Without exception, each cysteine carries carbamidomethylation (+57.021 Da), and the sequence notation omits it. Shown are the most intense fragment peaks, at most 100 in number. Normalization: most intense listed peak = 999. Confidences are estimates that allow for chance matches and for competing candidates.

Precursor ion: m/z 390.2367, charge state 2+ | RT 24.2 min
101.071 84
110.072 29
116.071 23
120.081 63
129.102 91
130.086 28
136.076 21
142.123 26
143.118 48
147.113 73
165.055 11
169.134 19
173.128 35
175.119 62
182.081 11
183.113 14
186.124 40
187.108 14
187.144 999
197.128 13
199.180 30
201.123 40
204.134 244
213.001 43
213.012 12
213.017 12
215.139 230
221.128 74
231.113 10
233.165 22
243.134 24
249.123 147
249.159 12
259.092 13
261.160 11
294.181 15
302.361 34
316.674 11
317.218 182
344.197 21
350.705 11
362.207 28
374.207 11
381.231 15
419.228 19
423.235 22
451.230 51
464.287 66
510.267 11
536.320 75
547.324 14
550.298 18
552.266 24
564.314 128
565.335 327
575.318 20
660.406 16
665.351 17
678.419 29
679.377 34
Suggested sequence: TLTFIGK (prob. 99%)
Modifications: none
Elemental formula: C37H62N8O10
Theoretical neutral mass: 778.4589 Da
Mass error: -0.1 ppm
Matched intensity: 73%
Bonds covered: 6 of 6
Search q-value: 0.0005
Residues the ladder does not order: none
Matched peaks: 120.081 = imm. F, 129.102 = y(1)-H2O, 130.086 = y(1)-NH3, 147.113 = y(1), 186.124 = y(2)-H2O, 187.108 = y(2)-NH3, 187.144 = a(2), 197.128 = b(2)-H2O, 204.134 = y(2), 215.139 = b(2), 221.128 = int. TF-CO, 231.113 = int. TF-H2O, 233.165 = int. FI-CO, 249.123 = int. TF, 261.160 = int. FI, 317.218 = y(3), 344.197 = int. LTF-H2O, 362.207 = int. LTF, 381.231 = precursor-H2O²⁺, 419.228 = int. TFIG, 464.287 = y(4), 547.324 = y(5)-H2O, 565.335 = y(5), 660.406 = y(6)-H2O, 678.419 = y(6)

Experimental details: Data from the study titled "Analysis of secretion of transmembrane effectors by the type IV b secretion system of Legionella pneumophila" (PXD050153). This sample is of Legionella pneumophila origin. Digestion enzyme: trypsin. These are HCD spectra acquired on Q Exactive.